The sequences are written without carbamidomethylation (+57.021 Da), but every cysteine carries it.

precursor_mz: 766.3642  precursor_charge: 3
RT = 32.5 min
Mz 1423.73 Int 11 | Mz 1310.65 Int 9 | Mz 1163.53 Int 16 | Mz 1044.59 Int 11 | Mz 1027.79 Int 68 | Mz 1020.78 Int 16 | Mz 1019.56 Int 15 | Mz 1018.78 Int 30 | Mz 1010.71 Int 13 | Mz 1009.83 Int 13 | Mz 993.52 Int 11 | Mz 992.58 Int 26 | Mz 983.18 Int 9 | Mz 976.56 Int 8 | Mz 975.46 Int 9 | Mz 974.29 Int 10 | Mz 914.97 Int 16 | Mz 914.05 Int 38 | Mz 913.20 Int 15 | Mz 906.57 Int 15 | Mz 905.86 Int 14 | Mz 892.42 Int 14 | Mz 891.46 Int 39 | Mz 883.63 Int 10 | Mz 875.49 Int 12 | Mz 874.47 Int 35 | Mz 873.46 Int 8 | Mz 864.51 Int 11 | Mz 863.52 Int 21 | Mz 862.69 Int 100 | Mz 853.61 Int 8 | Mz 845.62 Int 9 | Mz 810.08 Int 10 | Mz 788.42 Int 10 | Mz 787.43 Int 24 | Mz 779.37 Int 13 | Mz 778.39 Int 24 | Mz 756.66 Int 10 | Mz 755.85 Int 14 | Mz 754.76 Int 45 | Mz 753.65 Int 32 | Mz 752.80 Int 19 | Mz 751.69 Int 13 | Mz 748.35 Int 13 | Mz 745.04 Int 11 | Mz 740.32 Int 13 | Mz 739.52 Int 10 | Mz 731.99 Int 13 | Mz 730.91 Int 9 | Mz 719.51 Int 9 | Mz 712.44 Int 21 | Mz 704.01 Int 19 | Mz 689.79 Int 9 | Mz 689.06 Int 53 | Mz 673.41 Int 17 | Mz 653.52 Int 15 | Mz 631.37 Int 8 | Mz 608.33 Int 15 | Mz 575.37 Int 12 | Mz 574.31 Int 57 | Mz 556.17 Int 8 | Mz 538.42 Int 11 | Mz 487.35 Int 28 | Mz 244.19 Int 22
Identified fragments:
244.19	y2 +PK
487.35	y5 +N(deam)GA
574.31	y6 +S
673.41	y7 +V
787.43	y8 +N
874.47	y9 +S
1044.59	y11 +GL
653.52	y13++ +TC
704.01	y14++ +T
845.62	y17++ +GLL
608.33	b5
778.39	b7 +GL
891.46	b8 +L
992.58	b9 +T
1310.65	b12 +TCG
1423.73	b13 +L
712.44	b13++
862.69	b16++ +SNV
905.86	b17++ +S
1027.79	b20++ +N(deam)GA
873.46	b8-H2O
853.61	b16-H2O++
983.18	b19-H2O++
1018.78	b20-H2O++
575.37	y6 13C
779.37	b7 13C
788.42	y8 13C
875.49	y9 13C
892.42	b8 13C
993.52	b9 13C
Proposed peptide: MITDM(ox)GLLTTCGLSNVSN(deam)GAPK, probability 0.60; M(ox)ITDMGLLTTCGLSNVSN(deam)GAPK, probability 0.40
Species: Eubacterium limosum

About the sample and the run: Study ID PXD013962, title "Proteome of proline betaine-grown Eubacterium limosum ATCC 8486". Sample organism: Eubacterium limosum. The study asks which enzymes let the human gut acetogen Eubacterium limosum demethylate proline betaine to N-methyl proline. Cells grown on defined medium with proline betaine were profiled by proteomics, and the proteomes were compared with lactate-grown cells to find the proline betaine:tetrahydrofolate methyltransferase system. Sample conditions: strain: ATCC 8486; material: cells; medium: defined medium with 50 mM proline betaine; treatment: growth substrate proline betaine. Cleaved with trypsin. Measurements were performed with Orbitrap Fusion as the instrument. Fragment tolerance: 0.5 m/z.